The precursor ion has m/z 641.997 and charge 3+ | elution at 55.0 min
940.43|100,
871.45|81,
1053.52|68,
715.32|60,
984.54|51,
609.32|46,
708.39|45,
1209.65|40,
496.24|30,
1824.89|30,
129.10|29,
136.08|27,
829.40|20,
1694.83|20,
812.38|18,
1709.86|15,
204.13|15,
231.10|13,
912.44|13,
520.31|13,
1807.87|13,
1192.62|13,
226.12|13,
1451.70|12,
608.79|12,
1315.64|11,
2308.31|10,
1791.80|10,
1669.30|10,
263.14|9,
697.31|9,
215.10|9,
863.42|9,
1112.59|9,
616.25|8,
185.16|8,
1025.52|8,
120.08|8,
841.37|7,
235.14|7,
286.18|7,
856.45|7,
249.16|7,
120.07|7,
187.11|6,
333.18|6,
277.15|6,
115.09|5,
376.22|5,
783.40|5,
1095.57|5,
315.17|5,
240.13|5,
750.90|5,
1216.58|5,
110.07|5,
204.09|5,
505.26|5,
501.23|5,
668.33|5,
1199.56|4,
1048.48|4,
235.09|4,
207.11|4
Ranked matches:
1) VDGKDEAPQLYVLYEKG (prob. 99%)
PTMs: none | Formula: C87H134N20O29 | Theoretical neutral mass: 1922.9626 Da | Share of listed intensity explained: 76% | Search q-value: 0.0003 | Source protein: Sialidase-1 (NEU1, A6BMK7) | Protein's organism: Bos taurus | Neutral mass: 1922.969 Da | Order taken from the database: G3-A7, K16-G17
Explained peaks:
ion	m/z
b9	940.43
y7	871.45
b10	1053.52
b7	715.32
y8	984.54
y5	609.32
y6	708.39
y10	1209.65
y4	496.24
y16	1824.89
immonium Y	136.08
b8	812.38
y15	1709.86
y2	204.13
a9	912.44
y16-NH3	1807.87
y10-NH3	1192.62
int. PQ	226.12
b11²⁺	608.79
b12	1315.64
int. YV	263.14
b7-H2O	697.31
b2	215.10
y9	1112.59
a10	1025.52
int. YV-CO	235.14
int. LY-CO	249.16
a2	187.11
y3	333.18
int. LY	277.15
int. LYV	376.22
y9-NH3	1095.57
y3-H2O	315.17
b11	1216.58
int. VLYE	505.26
b11-NH3	1199.56

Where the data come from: Sample from Bos taurus. Proteolytic digestion was not part of the sample preparation.